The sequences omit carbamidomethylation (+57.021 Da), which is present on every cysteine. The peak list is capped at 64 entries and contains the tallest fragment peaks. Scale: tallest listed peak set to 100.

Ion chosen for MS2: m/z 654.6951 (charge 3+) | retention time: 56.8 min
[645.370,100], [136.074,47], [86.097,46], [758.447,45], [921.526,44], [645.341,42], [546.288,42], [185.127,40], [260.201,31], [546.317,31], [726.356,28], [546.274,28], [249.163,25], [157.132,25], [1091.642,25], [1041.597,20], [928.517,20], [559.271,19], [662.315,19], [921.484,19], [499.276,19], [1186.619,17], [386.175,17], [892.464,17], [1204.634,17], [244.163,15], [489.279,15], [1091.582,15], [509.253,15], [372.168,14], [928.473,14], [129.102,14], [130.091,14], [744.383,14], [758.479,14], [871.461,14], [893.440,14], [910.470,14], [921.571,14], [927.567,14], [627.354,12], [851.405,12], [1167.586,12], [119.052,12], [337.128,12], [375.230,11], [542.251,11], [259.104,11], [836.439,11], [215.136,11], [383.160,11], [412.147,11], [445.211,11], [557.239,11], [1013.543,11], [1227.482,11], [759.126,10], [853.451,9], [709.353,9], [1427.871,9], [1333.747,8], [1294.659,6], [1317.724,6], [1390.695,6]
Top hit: AILTTENQGLYLVGNDLK
Probability: 90%
Alternative assignments: none close
PTMs: none
Molecular formula: C87H144N22O29
Explained intensity: 53%
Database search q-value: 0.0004
Peaks accounted for: y6+ 645.370, Y immonium 136.074, L/I immonium 86.097, y7+ 758.447, y8+ 921.526, y5+ 546.288, b2+ 185.127, y2+ 260.201, y10++ 546.317, b7-NH3+ 726.356, a2+ 157.132, y10+ 1091.642, b11-H2O+ 1186.619, b11+ 1204.634, y4+ 489.279, b9+ 928.473, y1-H2O+ 129.102, b8+ 871.461, b9-H2O+ 910.470, y6-H2O+ 627.354, y3+ 375.230, b8-H2O+ 853.451, y12+ 1333.747, b12+ 1317.724

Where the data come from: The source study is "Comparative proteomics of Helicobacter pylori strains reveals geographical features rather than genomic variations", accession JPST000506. The sample: organism: Helicobacter pylori. Digestion of the proteins employed trypsin.